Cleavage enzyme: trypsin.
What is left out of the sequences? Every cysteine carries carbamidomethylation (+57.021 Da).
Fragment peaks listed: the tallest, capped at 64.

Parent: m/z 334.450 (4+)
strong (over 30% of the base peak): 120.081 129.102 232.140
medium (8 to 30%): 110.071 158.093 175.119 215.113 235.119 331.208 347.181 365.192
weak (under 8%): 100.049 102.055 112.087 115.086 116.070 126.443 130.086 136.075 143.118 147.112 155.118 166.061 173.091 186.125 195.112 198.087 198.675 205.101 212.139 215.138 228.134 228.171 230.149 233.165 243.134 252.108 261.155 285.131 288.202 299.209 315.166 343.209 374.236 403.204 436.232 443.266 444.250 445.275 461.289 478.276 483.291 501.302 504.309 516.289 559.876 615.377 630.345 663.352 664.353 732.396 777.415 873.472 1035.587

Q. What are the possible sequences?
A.
* VKASTKLEFVGR - 99%

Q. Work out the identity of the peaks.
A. 102.055 immonium E, 112.087 immonium R-17, 120.081 immonium F, 158.093 y1-17, 175.119 y1, 212.139 internal TK-18, 215.113 y2-17, 215.138 internal LE-28, 228.171 b2, 230.149 internal TK, 232.140 y2, 243.134 internal LE, 299.209 b3, 331.208 y3, 478.276 y4, 615.377 b6
Probably co-isolated: HNLAPHFIGGNR, 4+, precursor 333.93. Ions: 252.108 b2, 365.192 b3, 403.204 y4, 436.232 b4, 516.289 y5